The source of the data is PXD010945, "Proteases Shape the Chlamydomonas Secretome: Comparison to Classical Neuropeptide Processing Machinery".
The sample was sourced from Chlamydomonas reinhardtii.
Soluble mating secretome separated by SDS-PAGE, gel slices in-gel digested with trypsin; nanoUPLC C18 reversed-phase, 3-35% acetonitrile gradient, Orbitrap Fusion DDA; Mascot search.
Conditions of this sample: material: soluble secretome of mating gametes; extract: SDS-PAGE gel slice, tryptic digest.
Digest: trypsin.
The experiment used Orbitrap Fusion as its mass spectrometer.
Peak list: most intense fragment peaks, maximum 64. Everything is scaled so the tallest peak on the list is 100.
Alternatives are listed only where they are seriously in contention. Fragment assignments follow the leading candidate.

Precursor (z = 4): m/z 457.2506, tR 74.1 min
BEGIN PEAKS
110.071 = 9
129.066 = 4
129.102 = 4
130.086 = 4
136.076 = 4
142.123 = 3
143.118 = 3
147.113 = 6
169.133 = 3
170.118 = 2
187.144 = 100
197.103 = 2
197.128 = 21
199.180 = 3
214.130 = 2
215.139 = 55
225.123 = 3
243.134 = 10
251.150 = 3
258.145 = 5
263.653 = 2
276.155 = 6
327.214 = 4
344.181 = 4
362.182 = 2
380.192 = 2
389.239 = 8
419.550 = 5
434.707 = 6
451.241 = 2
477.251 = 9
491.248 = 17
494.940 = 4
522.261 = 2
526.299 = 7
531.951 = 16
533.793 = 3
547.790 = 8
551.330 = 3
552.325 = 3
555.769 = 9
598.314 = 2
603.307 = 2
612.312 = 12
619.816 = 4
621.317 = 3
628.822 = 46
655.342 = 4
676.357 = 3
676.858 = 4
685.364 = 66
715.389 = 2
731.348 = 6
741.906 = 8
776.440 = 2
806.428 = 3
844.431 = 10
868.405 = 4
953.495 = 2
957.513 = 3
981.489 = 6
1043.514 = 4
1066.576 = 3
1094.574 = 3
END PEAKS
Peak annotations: y1 +K 147.113, y2 +E 276.155, y3 +L 389.239, y4 +H 526.299, y4^2 263.653, y5 +E 655.342, y9 1043.514, y9^2 522.261, y11^2 +GR 628.822, y11^3 419.550, y12^2 +L 685.364, y13^2 +I 741.906, y13^3 494.940, y14^2 +E 806.428, b2 +TL 215.139, b3 +E 344.181, y1-18 129.102, y1-17 130.086, y2-18 258.145, y11-18^2 619.816, y12-18^2 676.357, b2-18 197.128, a2 187.144, int(GA) 129.066, int(GR) 214.130, int(LE-18) 225.123, int(LE) 243.134, int(HL) 251.150, int(LGR) 327.214, int(EHL-18) 362.182, int(EHL) 380.192, immonium H 110.071, immonium Y 136.076, y12-18^2 13C 676.858
First choice: TLEILGRPGAYEHLEK
ID confidence: secure
Lower-ranked matches: none
Chemical formula: C82H132N22O25 | Bonds covered: 10 of 15 | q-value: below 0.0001 | Source protein: Glutamate-1-semialdehyde 2,1-aminomutase, chloroplastic (GSA, Q39566) | Order not shown by the fragments: T1-L2, G6-R7, P8-Y11